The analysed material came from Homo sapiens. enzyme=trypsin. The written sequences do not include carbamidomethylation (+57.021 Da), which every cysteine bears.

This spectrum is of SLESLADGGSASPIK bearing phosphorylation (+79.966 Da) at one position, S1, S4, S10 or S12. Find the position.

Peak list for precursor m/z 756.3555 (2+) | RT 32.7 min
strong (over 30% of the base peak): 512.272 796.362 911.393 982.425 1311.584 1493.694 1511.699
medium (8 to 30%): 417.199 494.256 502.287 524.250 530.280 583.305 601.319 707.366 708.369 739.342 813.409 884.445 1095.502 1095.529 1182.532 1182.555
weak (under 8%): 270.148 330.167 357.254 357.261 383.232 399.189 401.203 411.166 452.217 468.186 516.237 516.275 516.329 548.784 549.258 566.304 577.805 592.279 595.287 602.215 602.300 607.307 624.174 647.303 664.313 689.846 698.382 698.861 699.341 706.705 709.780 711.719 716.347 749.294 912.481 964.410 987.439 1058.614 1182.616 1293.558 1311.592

The modification is on S12: SLESLADGGSAS(+79.97)PIK. y4 at 524.250 and y5 at 595.287 can be explained by S12 but not by S10. Looking at y8 at 796.362, y9 at 911.393 and y10 at 982.425, the match is with S12, not with S4. The assignment to S12 agrees with y9 at 911.393, y10 at 982.425 and y13 at 1311.584, while the assignment to S1 does not.

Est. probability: 99%
Peaks accounted for: 330.167 is b3; 357.254 is y3; 399.189 is b4-H2O; 401.203 is int. ESLA; 417.199 is b4; 502.287 is a5; 512.272 is b5-H2O; 524.250 is y4; 530.280 is b5; 583.305 is b6-H2O; 595.287 is y5; 601.319 is b6; 607.307 is y13-H3PO4^2; 664.313 is y6-H2O; 698.382 is y8-H3PO4; 707.366 is p-H3PO4^2; 716.347 is b7; 739.342 is y7; 796.362 is y8; 813.409 is y9-H3PO4; 884.445 is y10-H3PO4; 911.393 is y9; 964.410 is y10-H2O; 982.425 is y10; 1095.502 is y11; 1182.532 is y12; 1293.558 is y13-H2O; 1311.584 is y13; 1511.699 is p